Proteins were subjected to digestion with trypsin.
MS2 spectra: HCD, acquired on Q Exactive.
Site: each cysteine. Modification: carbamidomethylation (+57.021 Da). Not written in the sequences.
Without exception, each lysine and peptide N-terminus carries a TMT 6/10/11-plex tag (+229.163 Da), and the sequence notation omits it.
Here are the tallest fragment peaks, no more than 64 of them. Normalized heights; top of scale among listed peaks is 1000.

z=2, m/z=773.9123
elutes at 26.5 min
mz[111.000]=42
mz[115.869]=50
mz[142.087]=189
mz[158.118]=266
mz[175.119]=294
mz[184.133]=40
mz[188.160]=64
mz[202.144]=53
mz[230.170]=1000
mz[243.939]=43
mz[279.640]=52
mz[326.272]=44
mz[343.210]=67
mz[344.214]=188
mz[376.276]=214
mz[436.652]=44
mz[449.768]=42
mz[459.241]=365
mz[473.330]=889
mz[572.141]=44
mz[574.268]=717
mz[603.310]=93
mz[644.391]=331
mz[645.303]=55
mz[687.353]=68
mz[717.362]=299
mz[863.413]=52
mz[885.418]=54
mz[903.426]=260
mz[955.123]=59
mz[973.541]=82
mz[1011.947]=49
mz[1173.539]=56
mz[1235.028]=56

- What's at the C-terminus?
  K, that is, lysine.

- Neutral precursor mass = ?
  A neutral mass of 1545.810 Da follows from (m/z − 1.00728) × 2.

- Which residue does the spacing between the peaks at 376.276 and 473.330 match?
  The spacing of 97.054 matches proline (P), whose residue mass is 97.053.

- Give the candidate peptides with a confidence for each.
  NDDITDGNPK (99%)

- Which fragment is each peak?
  230.17 = whole tag, 344.21 = b1, 376.28 = y1, 459.24 = b2, 473.33 = y2, 574.27 = b3, 644.39 = y4, 687.35 = b4, 885.42 = b6-18, 903.43 = b6

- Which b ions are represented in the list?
  b1, b2, b3, b4 and b6.

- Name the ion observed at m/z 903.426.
  The signal at m/z 903.426 corresponds to b6, namely the first 6 residues (NDDITD), charge 1+.